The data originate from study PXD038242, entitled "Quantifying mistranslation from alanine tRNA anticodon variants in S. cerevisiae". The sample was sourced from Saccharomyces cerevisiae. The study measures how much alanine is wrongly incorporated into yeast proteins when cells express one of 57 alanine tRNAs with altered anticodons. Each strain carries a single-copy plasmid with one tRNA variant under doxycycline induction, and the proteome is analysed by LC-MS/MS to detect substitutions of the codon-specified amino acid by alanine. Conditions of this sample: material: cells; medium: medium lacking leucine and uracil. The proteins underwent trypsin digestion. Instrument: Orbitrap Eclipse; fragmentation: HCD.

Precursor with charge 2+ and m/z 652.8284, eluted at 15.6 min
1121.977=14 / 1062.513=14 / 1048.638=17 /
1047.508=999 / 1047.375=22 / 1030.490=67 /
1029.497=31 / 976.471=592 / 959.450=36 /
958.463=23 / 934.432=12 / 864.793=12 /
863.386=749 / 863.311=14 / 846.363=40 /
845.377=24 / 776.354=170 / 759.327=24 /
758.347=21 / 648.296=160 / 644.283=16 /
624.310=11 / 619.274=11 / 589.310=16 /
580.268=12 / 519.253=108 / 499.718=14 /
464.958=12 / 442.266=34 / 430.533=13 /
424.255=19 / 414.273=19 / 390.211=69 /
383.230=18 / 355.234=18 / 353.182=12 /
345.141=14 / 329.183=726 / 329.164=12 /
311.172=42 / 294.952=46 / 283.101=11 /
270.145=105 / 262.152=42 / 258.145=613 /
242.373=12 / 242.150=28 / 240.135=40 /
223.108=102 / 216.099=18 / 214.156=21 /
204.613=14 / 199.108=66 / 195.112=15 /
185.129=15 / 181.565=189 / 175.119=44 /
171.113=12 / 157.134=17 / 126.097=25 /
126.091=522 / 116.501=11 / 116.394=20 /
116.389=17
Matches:
#1 SK(ac)ALSQEEQSR, probability 99%
Modified residues: acetylation on K2
Chemical formula: C52H89N17O22
Calculated mass: 1303.6368 Da
Share of listed intensity explained: 86%
Protein match: Bromodomain-containing factor 1 (BDF1, P35817)
Residues: 626-636
Neutral mass: 1303.642 Da
Stretches of unproven order: S1-K2
Fragment matches:
| m/z | ion |
|---|---|
| 175.119 | y(1) +R |
| 262.152 | y(2) +S |
| 390.211 | y(3) +Q |
| 519.253 | y(4) +E |
| 648.296 | y(5) +E |
| 776.354 | y(6) +Q |
| 863.386 | y(7) +S |
| 976.471 | y(8) +L |
| 1047.508 | y(9) +A |
| 258.145 | b(2) +SK(ac) |
| 329.183 | b(3) +A |
| 442.266 | b(4) +L |
| 758.347 | y(6)-H2O |
| 759.327 | y(6)-NH3 |
| 845.377 | y(7)-H2O |
| 846.363 | y(7)-NH3 |
| 958.463 | y(8)-H2O |
| 959.450 | y(8)-NH3 |
| 1029.497 | y(9)-H2O |
| 1030.490 | y(9)-NH3 |
| 240.135 | b(2)-H2O |
| 311.172 | b(3)-H2O |
| 424.255 | b(4)-H2O |
| 414.273 | a(4) |
| 157.134 | int(AL-CO) |
| 185.129 | int(AL) |
| 214.156 | int(K(ac)A-CO) |
| 216.099 | int(SQ) |
| 242.150 | int(K(ac)A) |
| 345.141 | int(SQE) |
| 355.234 | int(K(ac)AL) |
| 126.091 | imm. K(ac)-NH3 |